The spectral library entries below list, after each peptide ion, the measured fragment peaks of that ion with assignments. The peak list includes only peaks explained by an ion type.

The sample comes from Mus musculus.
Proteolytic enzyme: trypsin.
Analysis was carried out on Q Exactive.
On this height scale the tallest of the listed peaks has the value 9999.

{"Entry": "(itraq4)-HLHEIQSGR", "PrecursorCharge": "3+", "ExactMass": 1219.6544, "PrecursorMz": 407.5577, "mz": [101.071, 102.055, 110.071, 112.087, 145.108, 158.092, 175.119, 215.114, 223.155, 232.140, 249.098, 251.150, 266.659, 267.109, 282.168, 302.145, 319.172, 331.180, 395.252, 429.220, 430.203, 447.231, 504.315, 532.312, 560.315, 661.353, 689.358, 826.418], "intensity": [689, 1413, 9999, 1248, 4746, 2770, 5679, 1352, 2299, 989, 657, 2030, 2860, 711, 2323, 880, 3263, 1681, 2593, 1457, 2934, 4890, 1215, 1713, 3162, 734, 2245, 1098], "assignment": ["imm Q", "imm E", "imm H", "imm R-NH3", "whole tag", "y1-NH3", "y1", "y2-NH3", "int LH-CO", "y2", "int HE-H2O", "int LH", "b3 2+", "int HE", "b1", "y3-NH3", "y3", "b4 2+", "b2", "y4-H2O", "y4-NH3", "y4", "a3", "b3", "y5", "b4", "y6", "y7"]}
Match confidence: very strong, 99%

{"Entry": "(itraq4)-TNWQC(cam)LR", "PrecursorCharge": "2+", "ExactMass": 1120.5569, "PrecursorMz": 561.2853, "mz": [101.071, 112.087, 133.043, 145.109, 158.092, 159.092, 175.119, 218.162, 246.127, 246.157, 271.176, 273.135, 274.122, 288.203, 289.096, 301.130, 315.145, 360.200, 402.178, 429.188, 431.207, 448.234, 475.176, 518.285, 546.280, 552.281, 552.774, 559.266, 576.293, 646.342, 674.338, 745.347, 762.372, 806.376, 834.370, 859.389, 876.415], "intensity": [508, 580, 1174, 2875, 1804, 1760, 7760, 5033, 1274, 2495, 1359, 479, 870, 1380, 724, 585, 1111, 2352, 1139, 727, 2468, 1877, 619, 2550, 2263, 907, 1046, 1678, 3572, 565, 2867, 666, 4691, 578, 916, 1653, 9999], "assignment": ["imm Q", "imm R-NH3", "imm C(cam)", "whole tag", "y1-NH3", "imm W", "y1", "a1", "int C(cam)L-CO", "b1", "y2-NH3", "int NW-CO", "int C(cam)L", "y2", "int QC(cam)", "int NW", "int WQ", "b2", "int QC(cam)L", "int NWQ", "y3-NH3", "y3", "int WQC(cam)", "a3", "b3", "p-H2O 2+", "p-NH3 2+", "y4-NH3", "y4", "a4", "b4", "y5-NH3", "y5", "a5", "b5", "y6-NH3", "y6"]}
Match confidence: very strong, 99%